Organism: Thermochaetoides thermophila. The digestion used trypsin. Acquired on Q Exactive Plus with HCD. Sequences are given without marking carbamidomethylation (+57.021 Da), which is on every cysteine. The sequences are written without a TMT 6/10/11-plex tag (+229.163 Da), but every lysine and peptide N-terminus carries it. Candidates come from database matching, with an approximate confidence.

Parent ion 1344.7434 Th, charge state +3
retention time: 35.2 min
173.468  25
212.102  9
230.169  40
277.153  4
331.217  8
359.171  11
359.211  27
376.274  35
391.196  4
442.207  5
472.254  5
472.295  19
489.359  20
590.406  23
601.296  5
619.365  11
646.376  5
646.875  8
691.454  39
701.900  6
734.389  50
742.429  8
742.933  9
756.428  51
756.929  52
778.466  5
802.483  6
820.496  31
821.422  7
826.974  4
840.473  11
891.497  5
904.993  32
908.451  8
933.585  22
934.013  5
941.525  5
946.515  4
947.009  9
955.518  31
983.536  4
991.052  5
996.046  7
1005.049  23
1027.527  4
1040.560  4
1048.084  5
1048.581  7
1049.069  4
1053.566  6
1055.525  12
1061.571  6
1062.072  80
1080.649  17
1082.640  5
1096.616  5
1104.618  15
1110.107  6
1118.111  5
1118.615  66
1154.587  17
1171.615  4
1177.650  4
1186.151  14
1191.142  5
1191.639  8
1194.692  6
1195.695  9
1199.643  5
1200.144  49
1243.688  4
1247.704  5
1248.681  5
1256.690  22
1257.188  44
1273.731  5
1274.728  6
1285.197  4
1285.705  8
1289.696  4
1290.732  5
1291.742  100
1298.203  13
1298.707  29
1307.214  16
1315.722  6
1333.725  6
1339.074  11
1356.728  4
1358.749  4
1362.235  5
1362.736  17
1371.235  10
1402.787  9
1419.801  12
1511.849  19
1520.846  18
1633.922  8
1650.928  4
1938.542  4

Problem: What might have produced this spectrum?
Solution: ELFDSSFVKPAETVNLYLTQPNFLETTLK, confident, 99%

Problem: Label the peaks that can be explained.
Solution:
y1 376.274
y2 489.359
y3 590.406
y4 691.454
y5 820.496
y6 933.585
y7 1080.649
y8 1194.692
y9 1291.742
y9++ 646.376
y10 1419.801
y11 1520.846
y12 1633.922
b1 359.211
b2 472.295
b3 619.365
b4 734.389
b5 821.422
b6 908.451
b7 1055.525
b8 1154.587
b9 1511.849
b9++ 756.428
b11++ 840.473
b12++ 904.993
b13++ 955.518
b14++ 1005.049
b15++ 1062.072
b16++ 1118.615
b17++ 1200.144
b18++ 1256.690
b19++ 1307.214
b20++ 1371.235
y5-H2O 802.483
y9-H2O 1273.731
y9-NH3 1274.728
b13-H2O++ 946.515
b13-NH3++ 947.009
b14-H2O++ 996.046
b15-NH3++ 1053.566
b16-NH3++ 1110.107
b17-H2O++ 1191.142
b17-NH3++ 1191.639
b19-H2O++ 1298.203
b19-NH3++ 1298.707
b20-H2O++ 1362.235
b20-NH3++ 1362.736
a1 331.217
a7 1027.527
precursor-NH3+++ 1339.074
internal PN 212.102
internal LY 277.153
internal PNF 359.171
internal NLY 391.196
internal PNFL 472.254
internal PNFLE 601.296
whole tag 230.169
y9++ iso1 646.875
b9++ iso1 756.929
y8 iso1 1195.695
b18++ iso1 1257.188

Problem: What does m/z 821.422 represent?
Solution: The ion observed at m/z 821.422 is b5. It represents the first 5 residues (ELFDS), charge 1+.

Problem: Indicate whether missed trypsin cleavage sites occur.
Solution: The peptide contains none.